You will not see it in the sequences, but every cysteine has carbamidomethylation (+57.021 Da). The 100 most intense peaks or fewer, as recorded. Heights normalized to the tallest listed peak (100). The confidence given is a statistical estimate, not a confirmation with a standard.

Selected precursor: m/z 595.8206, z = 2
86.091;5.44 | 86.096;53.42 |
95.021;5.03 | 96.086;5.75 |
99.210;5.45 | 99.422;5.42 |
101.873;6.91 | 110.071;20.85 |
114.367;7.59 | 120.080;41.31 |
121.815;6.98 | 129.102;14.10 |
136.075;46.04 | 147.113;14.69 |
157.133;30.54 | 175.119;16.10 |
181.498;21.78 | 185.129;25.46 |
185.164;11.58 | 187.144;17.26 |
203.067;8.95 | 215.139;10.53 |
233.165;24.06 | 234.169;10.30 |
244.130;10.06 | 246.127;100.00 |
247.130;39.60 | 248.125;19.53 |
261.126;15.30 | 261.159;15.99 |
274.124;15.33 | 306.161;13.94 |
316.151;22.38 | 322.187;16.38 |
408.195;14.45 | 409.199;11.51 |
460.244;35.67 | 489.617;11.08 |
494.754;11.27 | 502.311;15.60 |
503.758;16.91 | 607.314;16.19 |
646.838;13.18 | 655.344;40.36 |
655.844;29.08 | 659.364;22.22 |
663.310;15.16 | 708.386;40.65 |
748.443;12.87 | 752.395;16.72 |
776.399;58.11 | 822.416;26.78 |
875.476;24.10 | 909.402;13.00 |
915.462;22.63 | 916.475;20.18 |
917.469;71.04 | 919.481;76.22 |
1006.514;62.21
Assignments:
86.10	imm L/I
120.08	imm F
157.13	a2
175.12	y1
185.13	b2
322.19	y2
460.24	y7²⁺
494.75	y8-H2O²⁺
503.76	y8²⁺
708.39	y5
822.42	y6
919.48	y7
1006.51	y8
Rank 1: ALSPNSWLFR 99%
Modified residues: none
Elemental formula: C56H83N15O14
Calculated monoisotopic mass: 1189.6244 Da
Error: +1.9 ppm
Bonds covered: 6 of 9
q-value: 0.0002
Source protein: Phospholipase, patatin family protein (TGME49_212130, S8EWW8)
Taxon: Toxoplasma gondii

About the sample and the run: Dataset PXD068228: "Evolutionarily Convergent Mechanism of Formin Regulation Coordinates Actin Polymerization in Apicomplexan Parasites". Sample from Toxoplasma gondii ME49. Sample details: strain: ME49; extract: in-gel tryptic digest. The sample was digested using trypsin. Spectra from Orbitrap Eclipse.